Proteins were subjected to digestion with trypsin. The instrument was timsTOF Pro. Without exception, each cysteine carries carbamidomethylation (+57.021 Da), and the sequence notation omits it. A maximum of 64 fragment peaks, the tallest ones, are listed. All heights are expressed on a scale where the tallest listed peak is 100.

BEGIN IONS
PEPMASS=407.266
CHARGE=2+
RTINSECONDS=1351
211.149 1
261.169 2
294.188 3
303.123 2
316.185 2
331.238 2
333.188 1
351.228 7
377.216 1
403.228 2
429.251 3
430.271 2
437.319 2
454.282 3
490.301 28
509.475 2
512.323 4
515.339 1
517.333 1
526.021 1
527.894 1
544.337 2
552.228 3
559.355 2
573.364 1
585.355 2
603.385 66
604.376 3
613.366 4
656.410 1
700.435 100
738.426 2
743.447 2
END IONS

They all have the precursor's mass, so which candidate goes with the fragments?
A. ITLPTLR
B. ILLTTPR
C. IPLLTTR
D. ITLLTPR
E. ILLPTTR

Answer: C

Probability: 0.95
Annotated peaks: y3 = 377.216 | y4 = 490.301 | y5 = 603.385 | y6 = 700.435 | b4 = 437.319